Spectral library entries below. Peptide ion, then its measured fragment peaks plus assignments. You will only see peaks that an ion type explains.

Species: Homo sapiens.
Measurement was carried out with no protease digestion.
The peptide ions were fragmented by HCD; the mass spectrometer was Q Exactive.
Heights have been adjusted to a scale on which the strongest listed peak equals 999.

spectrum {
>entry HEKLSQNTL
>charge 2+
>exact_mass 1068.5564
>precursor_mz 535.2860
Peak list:
74.061 -> I=254 (imm. T)
84.045 -> I=289 (imm. E-H2O)
84.081 -> I=645 (imm. K-NH3)
86.097 -> I=999 (imm. L/I)
101.071 -> I=300 (imm. Q)
102.055 -> I=262 (imm. E)
110.072 -> I=709 (imm. H)
132.102 -> I=243 (y(1))
215.140 -> I=211 (y(2)-H2O)
233.150 -> I=177 (y(2))
267.108 -> I=155 (b(2))
410.702 -> I=112 (b(7)-NH3 2+)
460.733 -> I=326 (b(8)-H2O 2+)
461.226 -> I=283 (b(8)-NH3 2+)
469.737 -> I=226 (b(8) 2+)
526.279 -> I=584 (precursor-H2O 2+)
595.321 -> I=173 (b(5))
837.419 -> I=127 (b(7))
}
Match probability: 0.95

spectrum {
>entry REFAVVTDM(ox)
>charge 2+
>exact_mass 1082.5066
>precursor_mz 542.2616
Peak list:
84.045 -> I=32 (imm. E-H2O)
88.040 -> I=24 (imm. D)
102.055 -> I=41 (imm. E)
120.081 -> I=54 (imm. F)
166.053 -> I=999 (y(1))
173.129 -> I=25 (int(VT-CO))
201.123 -> I=32 (int(VT))
217.082 -> I=163 (y(2)-CH4SO)
263.070 -> I=181 (y(2)-H2O)
281.080 -> I=628 (y(2))
298.140 -> I=37 (int(VTD-H2O))
316.150 -> I=25 (int(VTD))
318.129 -> I=29 (y(3)-CH4SO)
364.117 -> I=156 (y(3)-H2O)
382.128 -> I=303 (y(3))
402.223 -> I=24 (b(7) 2+)
450.734 -> I=29 (b(8)-H2O 2+)
463.184 -> I=53 (y(4)-H2O)
481.196 -> I=106 (y(4))
504.258 -> I=140 (b(4))
510.263 -> I=58 (precursor-CH4SO 2+)
575.331 -> I=164 (a(5))
603.325 -> I=641 (b(5))
674.398 -> I=292 (a(6))
702.393 -> I=654 (b(6))
775.445 -> I=82 (a(7))
785.432 -> I=96 (b(7)-H2O)
803.441 -> I=278 (b(7))
900.451 -> I=35 (b(8)-H2O)
901.442 -> I=25 (b(8)-NH3)
918.468 -> I=432 (b(8))
}
Match probability: 0.99

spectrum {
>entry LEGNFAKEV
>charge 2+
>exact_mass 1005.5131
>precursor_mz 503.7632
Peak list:
72.081 -> I=595 (imm. V)
84.045 -> I=39 (imm. E-H2O)
84.081 -> I=90 (imm. K-NH3)
86.097 -> I=999 (imm. L/I)
102.055 -> I=89 (imm. E)
118.086 -> I=237 (y(1))
120.081 -> I=82 (imm. F)
159.077 -> I=47 (int(EG-CO))
187.071 -> I=48 (int(EG))
200.139 -> I=39 (int(AK))
215.139 -> I=262 (a(2))
229.118 -> I=106 (y(2)-H2O)
243.134 -> I=170 (b(2))
319.140 -> I=43 (int(GNF))
375.222 -> I=58 (y(3))
390.176 -> I=49 (int(GNFA))
446.261 -> I=54 (y(4))
764.394 -> I=120 (y(7))
876.407 -> I=49 (y(8)-NH3)
893.436 -> I=55 (y(8))
}
Match probability: 0.99

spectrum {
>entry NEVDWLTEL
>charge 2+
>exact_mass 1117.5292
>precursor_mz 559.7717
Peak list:
84.045 -> I=146 (imm. E-H2O)
86.097 -> I=999 (imm. L/I)
87.056 -> I=43 (a(1))
102.055 -> I=394 (imm. E)
132.102 -> I=616 (y(1))
159.092 -> I=107 (imm. W)
216.098 -> I=133 (a(2))
226.082 -> I=62 (b(2)-H2O)
243.134 -> I=611 (y(2)-H2O)
244.093 -> I=266 (b(2))
261.145 -> I=91 (y(2))
343.161 -> I=119 (b(3))
362.191 -> I=85 (y(3))
401.182 -> I=47 (int(VDW))
415.198 -> I=48 (int(DWL))
458.189 -> I=125 (b(4))
616.273 -> I=53 (a(5))
644.264 -> I=122 (b(5))
757.350 -> I=62 (b(6))
}
Match probability: 0.99